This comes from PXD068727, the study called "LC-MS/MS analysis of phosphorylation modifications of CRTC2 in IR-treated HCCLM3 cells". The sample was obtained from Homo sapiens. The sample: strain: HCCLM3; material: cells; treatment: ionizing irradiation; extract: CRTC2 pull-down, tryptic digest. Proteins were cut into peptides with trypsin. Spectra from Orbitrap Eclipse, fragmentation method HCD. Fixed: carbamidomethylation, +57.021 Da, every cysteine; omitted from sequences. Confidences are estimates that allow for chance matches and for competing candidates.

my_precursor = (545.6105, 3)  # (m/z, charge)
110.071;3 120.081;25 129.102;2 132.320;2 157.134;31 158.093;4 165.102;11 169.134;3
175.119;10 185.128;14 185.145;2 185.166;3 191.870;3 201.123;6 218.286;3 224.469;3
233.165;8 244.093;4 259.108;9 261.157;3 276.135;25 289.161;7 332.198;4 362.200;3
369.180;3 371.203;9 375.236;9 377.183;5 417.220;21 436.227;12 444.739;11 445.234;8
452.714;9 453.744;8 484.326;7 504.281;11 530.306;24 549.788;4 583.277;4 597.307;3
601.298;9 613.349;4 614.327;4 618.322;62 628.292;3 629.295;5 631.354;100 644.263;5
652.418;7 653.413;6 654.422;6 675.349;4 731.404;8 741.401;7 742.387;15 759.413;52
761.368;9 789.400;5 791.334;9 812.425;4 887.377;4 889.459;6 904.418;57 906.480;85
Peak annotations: y1 +R = 175.119; y3 +SI = 375.236; y4 +E = 504.281; y5 +N = 618.322; y6 +I = 731.404; y12 2+ = 761.368; b2 +LF = 261.157; b5 +REE = 675.349; b6 +N = 789.400; b7 +D = 904.418; b7 2+ = 452.714; y1-NH3 = 158.093; y5-NH3 = 601.298; b7-NH3 = 887.377; a2 = 233.165; imm F = 120.081
Leading candidate: LFREENDINESIR (confidence 0.99)
Mods: none | Molecular formula: C69H111N21O25 | Bonds covered: 9 of 12 | From protein: Unconventional myosin-Vc (MYO5C, Q9NQX4) | Location: 1186-1198 | Species: Homo sapiens | Measured neutral mass: 1633.810 Da | Order not fixed by the main ion series: R3-E5, S11-I12